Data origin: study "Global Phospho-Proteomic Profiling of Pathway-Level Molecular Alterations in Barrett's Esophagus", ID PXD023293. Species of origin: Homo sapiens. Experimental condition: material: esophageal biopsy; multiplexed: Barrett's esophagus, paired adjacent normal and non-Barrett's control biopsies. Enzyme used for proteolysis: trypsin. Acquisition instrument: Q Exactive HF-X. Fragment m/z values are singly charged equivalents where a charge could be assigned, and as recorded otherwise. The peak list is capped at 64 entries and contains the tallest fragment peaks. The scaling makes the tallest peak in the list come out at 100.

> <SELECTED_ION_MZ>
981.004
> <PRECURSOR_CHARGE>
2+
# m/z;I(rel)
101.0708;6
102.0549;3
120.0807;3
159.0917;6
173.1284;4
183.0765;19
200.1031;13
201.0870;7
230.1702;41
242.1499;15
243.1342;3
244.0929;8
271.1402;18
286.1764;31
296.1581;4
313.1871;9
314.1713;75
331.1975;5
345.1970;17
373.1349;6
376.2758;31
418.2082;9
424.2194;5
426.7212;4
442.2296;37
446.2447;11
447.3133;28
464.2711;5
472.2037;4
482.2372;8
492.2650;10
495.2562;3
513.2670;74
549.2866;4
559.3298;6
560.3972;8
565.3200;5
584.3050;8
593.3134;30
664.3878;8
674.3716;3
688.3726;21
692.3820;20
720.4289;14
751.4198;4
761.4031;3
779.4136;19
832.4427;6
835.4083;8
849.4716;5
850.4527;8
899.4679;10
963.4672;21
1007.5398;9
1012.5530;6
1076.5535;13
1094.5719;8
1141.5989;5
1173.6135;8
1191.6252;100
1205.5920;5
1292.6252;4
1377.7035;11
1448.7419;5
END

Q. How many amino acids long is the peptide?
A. 16 amino acid residues.

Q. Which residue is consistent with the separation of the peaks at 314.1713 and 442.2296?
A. Observed 128.0583, residue mass 128.0586, matched to glutamine (Q).

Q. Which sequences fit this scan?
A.
1. [Acetyl]-SAIQAAWPSGTEC[Carbamidomethyl]IAK[TMT6plex] [firm]

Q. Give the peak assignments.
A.
* 1191.6252 = y9
* 314.1713 = b3
* 513.2670 = b5
* 230.1702 = whole tag
* 442.2296 = b4
* 286.1764 = a3
* 376.2758 = y1
* 447.3133 = y2
* 183.0765 = b2-H2O
* 271.1402 = int QAA
* 242.1499 = int IQ
* 720.4289 = y4
* 200.1031 = int QA
* 1076.5535 = y8-H2O
* 1377.7035 = y10
* 313.1871 = int AIQ
* 1007.5398 = y7
* 560.3972 = y3
* 584.3050 = b6
* 1173.6135 = y9-H2O
* 1094.5719 = y8
* 201.0870 = b2
* 832.4427 = y5-NH3
* 159.0917 = immonium W
* 101.0708 = immonium Q
* 424.2194 = b4-H2O
* 1448.7419 = y11
* 849.4716 = y5
* 472.2037 = int PSGTE
* 296.1581 = b3-H2O
* 495.2562 = b5-H2O
* 102.0549 = a1

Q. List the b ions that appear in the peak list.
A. b2, b3, b4, b5 and b6.

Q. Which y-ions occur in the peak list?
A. y1, y2, y3, y4, y5, y7, y8, y9, y10 and y11.

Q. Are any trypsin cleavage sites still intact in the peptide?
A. None present.